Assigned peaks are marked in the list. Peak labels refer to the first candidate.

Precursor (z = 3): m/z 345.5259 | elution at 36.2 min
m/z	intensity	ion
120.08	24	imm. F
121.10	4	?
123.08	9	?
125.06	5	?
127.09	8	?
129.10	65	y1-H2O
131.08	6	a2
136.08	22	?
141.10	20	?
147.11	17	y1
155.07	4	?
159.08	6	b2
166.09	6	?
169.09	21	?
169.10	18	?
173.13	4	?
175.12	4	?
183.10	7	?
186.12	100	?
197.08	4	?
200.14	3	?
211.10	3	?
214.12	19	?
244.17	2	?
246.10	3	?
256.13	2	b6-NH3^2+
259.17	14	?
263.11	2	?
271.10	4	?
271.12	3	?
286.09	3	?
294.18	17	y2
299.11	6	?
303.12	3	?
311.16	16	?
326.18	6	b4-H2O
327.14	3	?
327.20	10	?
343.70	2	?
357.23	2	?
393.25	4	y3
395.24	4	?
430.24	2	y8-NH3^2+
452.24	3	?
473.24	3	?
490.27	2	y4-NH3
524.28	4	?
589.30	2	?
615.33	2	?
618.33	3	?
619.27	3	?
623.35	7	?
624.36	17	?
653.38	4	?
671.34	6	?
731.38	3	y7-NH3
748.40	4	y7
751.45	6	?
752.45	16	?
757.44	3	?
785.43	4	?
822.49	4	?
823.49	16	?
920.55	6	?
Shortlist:
#1 GTKGPSNVFK	0.99
Monoisotopic mass: 1033.5556 Da; Precursor mass error: +0.2 ppm; Share of listed intensity explained: 26%; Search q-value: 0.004; Protein's organism: Homo sapiens; Order not shown by the fragments: G1-T2, G4-N7
Further peaks fit a co-eluting peptide: IPAKVVRSY [z=3] - 524.28 -> y4, 623.35 -> y5, 751.45 -> y6, 822.49 -> y7

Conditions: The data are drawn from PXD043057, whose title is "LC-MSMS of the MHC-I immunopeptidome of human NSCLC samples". Origin (species): Homo sapiens. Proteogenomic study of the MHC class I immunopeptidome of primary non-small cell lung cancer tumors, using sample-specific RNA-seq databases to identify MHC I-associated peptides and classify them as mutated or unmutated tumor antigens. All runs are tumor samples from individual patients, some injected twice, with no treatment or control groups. Recorded for this sample: material: lung tumor tissue; clinical group: non-small cell lung carcinoma; extract: MHC class I immunoprecipitation (W6/32), eluted peptides. The peptides were not produced by a protease digestion step. The instrument used was orbitrap.